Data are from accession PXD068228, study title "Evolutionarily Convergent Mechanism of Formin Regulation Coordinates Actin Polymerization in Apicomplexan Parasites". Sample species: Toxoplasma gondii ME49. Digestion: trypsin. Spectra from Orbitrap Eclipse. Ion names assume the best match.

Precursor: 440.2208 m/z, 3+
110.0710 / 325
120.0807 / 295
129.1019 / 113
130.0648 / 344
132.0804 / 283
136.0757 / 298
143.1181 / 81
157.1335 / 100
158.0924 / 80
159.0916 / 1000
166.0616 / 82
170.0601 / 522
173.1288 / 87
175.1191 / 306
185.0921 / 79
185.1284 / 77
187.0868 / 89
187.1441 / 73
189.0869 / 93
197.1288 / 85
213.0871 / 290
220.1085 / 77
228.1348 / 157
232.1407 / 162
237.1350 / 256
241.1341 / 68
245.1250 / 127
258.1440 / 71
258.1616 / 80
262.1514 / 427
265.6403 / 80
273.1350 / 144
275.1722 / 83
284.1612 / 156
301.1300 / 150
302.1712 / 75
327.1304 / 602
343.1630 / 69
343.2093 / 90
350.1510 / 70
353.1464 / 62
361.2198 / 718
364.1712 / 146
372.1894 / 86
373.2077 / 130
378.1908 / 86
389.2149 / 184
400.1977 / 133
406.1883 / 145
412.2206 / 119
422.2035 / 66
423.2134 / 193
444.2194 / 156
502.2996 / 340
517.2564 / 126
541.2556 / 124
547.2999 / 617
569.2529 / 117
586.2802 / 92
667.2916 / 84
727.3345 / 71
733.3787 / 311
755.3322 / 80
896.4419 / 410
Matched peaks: [(175.1191, "y1 +R"), (262.1514, "y2 +S"), (361.2198, "y3 +V"), (547.2999, "y4 +W"), (733.3787, "y5 +W"), (896.4419, "y6 +Y"), (517.2564, "y7 2+ +H"), (423.2134, "b3 +WVH"), (586.2802, "b4 +Y"), (158.0924, "y1-NH3"), (245.1250, "y2-NH3"), (343.2093, "y3-H2O"), (265.6403, "y4-NH3 2+"), (258.1616, "a2"), (237.1350, "int VH"), (273.1350, "int HY-CO"), (301.1300, "int HY"), (350.1510, "int YW"), (400.1977, "int VHY"), (110.0710, "imm H"), (136.0757, "imm Y"), (159.0916, "imm W")]
Likeliest peptide: WVHYWWVSR
Estimated probability: 99%
Modifications: none | Error: -0.1 ppm | Matched intensity: 49% | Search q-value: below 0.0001 | Organism: Toxoplasma gondii | Observed mass: 1317.641 Da | Order taken from the database: W1-V2